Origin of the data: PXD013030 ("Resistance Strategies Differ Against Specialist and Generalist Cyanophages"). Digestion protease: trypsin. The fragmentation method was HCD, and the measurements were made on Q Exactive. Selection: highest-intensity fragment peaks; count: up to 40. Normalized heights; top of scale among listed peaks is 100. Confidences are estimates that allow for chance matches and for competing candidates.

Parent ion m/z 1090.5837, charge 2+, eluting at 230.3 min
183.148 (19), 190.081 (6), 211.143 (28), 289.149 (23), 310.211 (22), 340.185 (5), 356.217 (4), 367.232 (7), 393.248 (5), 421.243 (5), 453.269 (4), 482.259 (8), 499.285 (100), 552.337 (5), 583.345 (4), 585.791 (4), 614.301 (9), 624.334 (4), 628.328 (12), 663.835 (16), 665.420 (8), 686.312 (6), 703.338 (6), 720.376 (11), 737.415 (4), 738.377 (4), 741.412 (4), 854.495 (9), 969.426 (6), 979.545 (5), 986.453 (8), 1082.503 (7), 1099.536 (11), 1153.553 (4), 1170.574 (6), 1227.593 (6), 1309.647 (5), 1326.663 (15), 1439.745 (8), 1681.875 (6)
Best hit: QLFAENPDAIAGVILEPIVGN
ID confidence: 0.99
Modifications: none
Formula: C99H158N24O31
Error: +0.2 ppm
Share of listed intensity explained: 81%
Bond coverage: 11 of 20
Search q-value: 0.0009
Precursor neutral mass: 2179.153 Da
Cleavage: one end was not made by the enzyme
Ion assignments: internal PI-CO = 183.148 | y2+ = 190.081 | internal PI = 211.143 | y3+ = 289.149 | internal PIV = 310.211 | internal LEP = 340.185 | internal ILE = 356.217 | internal PIVG = 367.232 | internal ILEP = 453.269 | y5-NH3+ = 482.259 | y5+ = 499.285 | y6+ = 628.328 | b6-NH3+ = 686.312 | b6+ = 703.338 | y7+ = 741.412 | y8+ = 854.495 | b9-NH3+ = 969.426 | b9+ = 986.453 | b10-NH3+ = 1082.503 | b10+ = 1099.536 | b11-NH3+ = 1153.553 | b11+ = 1170.574 | b12+ = 1227.593 | b13-NH3+ = 1309.647 | b13+ = 1326.663 | b14+ = 1439.745 | b16+ = 1681.875